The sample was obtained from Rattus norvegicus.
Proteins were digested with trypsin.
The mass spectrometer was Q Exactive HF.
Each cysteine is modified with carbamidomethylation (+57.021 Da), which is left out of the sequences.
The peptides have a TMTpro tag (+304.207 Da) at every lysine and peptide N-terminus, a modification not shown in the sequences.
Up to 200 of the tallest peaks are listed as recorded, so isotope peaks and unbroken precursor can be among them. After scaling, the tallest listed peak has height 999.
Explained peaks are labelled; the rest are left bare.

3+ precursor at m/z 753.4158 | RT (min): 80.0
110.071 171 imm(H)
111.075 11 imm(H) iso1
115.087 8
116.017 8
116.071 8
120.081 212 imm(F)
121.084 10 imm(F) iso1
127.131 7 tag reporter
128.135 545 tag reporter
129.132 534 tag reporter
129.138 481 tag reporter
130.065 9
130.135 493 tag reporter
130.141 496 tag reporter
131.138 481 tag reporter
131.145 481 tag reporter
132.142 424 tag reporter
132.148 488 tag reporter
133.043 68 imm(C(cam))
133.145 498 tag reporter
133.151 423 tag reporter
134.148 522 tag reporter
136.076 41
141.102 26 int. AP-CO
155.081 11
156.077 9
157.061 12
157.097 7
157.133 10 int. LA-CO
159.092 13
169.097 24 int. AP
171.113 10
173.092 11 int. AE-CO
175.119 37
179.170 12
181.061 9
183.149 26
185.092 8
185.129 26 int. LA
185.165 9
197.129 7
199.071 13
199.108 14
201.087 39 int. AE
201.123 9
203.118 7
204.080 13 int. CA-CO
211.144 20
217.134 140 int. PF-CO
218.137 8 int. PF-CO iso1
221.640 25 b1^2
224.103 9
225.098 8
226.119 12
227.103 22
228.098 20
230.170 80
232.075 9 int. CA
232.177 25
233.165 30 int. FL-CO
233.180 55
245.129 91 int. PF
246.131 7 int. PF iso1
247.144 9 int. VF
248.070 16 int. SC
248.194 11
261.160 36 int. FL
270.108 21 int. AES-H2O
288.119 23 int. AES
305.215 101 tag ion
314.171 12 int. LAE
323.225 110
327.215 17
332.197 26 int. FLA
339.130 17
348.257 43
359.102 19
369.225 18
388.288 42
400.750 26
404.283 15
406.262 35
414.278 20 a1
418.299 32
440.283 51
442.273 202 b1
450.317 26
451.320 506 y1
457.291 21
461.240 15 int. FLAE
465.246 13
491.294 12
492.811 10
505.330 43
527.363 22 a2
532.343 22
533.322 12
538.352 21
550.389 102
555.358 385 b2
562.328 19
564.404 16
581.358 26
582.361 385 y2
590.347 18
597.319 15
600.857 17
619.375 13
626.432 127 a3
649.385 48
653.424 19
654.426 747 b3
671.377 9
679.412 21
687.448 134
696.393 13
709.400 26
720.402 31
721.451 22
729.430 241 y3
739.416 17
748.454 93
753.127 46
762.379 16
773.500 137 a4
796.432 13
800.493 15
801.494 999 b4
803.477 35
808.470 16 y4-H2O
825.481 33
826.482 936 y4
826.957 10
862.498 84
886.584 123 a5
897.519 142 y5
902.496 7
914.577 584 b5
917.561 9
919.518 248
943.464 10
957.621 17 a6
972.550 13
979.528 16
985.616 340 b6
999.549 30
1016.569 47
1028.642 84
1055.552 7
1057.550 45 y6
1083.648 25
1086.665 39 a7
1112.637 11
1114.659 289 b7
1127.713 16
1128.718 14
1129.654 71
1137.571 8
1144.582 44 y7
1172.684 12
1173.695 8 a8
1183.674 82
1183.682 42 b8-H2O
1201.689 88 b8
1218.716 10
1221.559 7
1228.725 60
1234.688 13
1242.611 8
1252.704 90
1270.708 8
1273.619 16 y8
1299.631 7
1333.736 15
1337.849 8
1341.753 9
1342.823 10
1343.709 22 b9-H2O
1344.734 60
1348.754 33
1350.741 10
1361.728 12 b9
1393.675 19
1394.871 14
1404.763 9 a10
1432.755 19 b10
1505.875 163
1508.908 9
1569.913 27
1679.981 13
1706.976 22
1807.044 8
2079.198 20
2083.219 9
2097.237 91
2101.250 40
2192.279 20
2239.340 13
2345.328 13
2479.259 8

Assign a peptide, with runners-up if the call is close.
HLVFLAESCAPFMK
Estimated confidence: 0.99

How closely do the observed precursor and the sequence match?
Calc. m/z 753.4156, error +0.3 ppm.